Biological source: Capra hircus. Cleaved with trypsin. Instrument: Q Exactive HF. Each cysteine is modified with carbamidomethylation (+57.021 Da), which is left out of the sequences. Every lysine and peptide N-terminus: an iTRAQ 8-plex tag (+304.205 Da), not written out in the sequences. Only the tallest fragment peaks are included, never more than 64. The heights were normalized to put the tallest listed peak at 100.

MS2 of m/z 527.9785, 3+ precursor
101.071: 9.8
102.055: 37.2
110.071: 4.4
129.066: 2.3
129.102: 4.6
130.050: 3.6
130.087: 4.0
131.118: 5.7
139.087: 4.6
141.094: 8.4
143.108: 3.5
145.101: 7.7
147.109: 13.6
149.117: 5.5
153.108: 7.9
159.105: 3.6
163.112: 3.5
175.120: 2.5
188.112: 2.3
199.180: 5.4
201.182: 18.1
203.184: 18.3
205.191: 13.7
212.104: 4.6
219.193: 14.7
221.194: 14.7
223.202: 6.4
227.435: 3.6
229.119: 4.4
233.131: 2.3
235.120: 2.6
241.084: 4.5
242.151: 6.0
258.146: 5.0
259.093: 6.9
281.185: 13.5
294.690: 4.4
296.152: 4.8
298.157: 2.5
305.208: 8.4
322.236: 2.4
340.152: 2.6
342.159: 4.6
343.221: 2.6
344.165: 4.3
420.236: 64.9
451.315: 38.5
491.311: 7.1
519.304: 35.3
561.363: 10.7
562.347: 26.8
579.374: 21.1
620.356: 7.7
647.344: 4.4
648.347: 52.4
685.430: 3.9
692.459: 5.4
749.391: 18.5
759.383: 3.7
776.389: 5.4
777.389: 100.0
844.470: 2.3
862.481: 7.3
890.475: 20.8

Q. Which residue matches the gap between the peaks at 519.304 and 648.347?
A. The distance between the peaks is 129.043, which fits the residue mass of glutamate (E), 129.043.

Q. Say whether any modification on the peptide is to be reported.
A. No, nothing to report.

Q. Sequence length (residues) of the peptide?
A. 8 amino acid residues.

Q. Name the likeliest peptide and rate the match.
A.
#1 DVEELIQK (99%)

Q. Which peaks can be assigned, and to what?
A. imm. Q = 101.071; imm. E = 102.055; VE internal = 229.119; IQ internal = 242.151; EE internal = 259.093; tag ion = 305.208; b1 = 420.236; y1 = 451.315; a2 = 491.311; b2 = 519.304; y2-H2O = 561.363; y2-NH3 = 562.347; y2 = 579.374; a3 = 620.356; b3 = 648.347; y3 = 692.459; a4 = 749.391; b4-H2O = 759.383; b4 = 777.389; a5 = 862.481; b5 = 890.475

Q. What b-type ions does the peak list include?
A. b1, b2, b3, b4 and b5.

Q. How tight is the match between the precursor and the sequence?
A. The calculated value is m/z 527.9818, and the resulting error is -6.2 ppm.

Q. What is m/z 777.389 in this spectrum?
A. At m/z 777.389: b4, corresponding to the first 4 residues (DVEE), charge 1+.